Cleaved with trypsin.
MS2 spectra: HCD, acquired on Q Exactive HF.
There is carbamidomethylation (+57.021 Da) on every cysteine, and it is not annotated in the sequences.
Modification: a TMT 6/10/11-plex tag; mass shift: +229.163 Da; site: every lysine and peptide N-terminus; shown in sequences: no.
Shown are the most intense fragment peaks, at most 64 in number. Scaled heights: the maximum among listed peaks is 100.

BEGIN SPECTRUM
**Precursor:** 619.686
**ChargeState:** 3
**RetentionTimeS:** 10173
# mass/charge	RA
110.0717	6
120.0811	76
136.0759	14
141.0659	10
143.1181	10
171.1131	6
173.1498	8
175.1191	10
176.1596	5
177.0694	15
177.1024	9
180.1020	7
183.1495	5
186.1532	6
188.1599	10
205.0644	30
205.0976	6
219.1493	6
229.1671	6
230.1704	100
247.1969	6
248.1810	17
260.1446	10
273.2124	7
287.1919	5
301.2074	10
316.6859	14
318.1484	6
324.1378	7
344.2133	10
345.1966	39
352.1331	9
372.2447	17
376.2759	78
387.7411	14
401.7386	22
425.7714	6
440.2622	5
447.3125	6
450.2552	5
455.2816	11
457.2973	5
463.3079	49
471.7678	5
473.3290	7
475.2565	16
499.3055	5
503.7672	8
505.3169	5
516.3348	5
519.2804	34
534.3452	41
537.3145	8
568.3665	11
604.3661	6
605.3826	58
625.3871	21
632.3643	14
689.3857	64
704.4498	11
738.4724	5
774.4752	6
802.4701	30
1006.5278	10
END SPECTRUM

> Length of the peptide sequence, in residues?
It contains 14 residues.

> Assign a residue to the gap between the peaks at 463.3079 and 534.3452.
The distance between the peaks is 71.0373, which fits the residue mass of alanine (A), 71.0371.

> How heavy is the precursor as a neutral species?
1856.036 Da, from (m/z − 1.00728) × 3.

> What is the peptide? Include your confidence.
AAM[Oxidation]LGIM[Oxidation]GFVAASK, probability 99%

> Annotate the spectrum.
immonium F 120.08
internal-LG-CO 143.12
internal-LG 171.11
internal-M[Oxidation]G-CO 177.07
internal-GF-CO 177.10
internal-M[Oxidation]G 205.06
internal-GF 205.10
intact tag 230.17
a1 273.21
b1 301.21
internal-M[Oxidation]LG 318.15
y5-NH3++ 344.21
internal-M[Oxidation]GF 352.13
b2 372.24
y1 376.28
b3-CH4SO 455.28
y2 463.31
y3-H2O 516.33
b3 519.28
y3 534.35
b4-CH4SO 568.37
a4 604.37
y4 605.38
b5-CH4SO 625.39
b4 632.36
b5 689.39
y5 704.45
b6-CH4SO 738.47
a6 774.48
b6 802.47
b8 1006.53